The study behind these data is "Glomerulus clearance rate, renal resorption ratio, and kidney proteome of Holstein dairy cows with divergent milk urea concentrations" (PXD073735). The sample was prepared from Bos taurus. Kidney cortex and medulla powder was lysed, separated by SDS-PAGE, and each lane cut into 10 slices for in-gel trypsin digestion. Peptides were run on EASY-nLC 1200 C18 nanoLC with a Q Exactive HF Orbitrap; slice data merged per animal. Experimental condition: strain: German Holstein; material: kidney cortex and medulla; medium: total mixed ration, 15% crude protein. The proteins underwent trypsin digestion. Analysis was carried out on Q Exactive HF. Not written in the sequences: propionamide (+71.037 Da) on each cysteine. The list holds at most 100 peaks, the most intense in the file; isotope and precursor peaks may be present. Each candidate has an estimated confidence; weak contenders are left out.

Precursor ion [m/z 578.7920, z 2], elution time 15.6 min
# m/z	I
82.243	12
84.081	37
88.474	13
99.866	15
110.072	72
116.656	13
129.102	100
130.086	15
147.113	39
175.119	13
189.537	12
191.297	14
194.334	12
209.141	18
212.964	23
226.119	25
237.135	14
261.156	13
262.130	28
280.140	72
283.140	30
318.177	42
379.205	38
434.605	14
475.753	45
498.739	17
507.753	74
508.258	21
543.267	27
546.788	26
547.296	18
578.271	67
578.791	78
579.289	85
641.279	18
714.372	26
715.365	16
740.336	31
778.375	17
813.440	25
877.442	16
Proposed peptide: AAHVM[Oxidation]DVVGNK (confidence 99%)
Precursor error: -1.0 ppm | Matched intensity: 72% | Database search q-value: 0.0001 | Neutral mass: 1155.569 Da | Residues whose order the peaks leave open: M5-V7
Peaks accounted for: y1 147.113; y2 261.156; y3 318.177; y7 778.375; y8 877.442; y9++ 507.753; y10++ 543.267; b3 280.140; b4 379.205; b7 740.336; y1-H2O 129.102; y1-NH3 130.086; y7-CH4SO 714.372; y8-CH4SO 813.440; y9-CH4SO++ 475.753; b3-H2O 262.130; p++ 578.791; int(HV-CO) 209.141; int(HV) 237.135; immonium K-NH3 84.081; immonium H 110.072; y9++ isotope 508.258; p++ isotope 579.289